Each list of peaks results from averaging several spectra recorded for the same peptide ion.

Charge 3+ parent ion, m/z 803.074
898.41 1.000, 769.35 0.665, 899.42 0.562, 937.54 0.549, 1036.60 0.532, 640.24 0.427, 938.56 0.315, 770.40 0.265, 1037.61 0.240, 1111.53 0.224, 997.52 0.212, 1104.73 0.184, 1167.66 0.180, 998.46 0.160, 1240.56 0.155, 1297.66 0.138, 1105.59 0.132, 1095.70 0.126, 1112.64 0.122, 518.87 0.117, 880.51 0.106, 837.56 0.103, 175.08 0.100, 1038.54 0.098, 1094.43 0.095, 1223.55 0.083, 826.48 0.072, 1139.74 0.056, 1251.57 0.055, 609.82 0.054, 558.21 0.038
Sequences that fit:
  SIEQRPLIVMENVEEGGFFGR	0.90
Modified residues: none; Formula: C106H167N29O33S; Monoisotopic mass: 2406.2002 Da; Matched intensity: 83%; Residues the ladder does not order: S1-I8, G16-G20
Peaks accounted for:
175.08: y1
518.87: b9 2+
640.24: y6
769.35: y7
770.40: y7 isotope
898.41: y8
899.42: y8 isotope
937.54: b8
938.56: b8 isotope
997.52: y9
998.46: y9 isotope
1036.60: b9
1037.61: b9 isotope
1111.53: y10
1112.64: y10 isotope
1139.74: a10
1167.66: b10
1223.55: y11-NH3
1240.56: y11

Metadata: Taxon: Escherichia coli. Precursors were fragmented using HCD. Fragment tolerance: 0.5 m/z.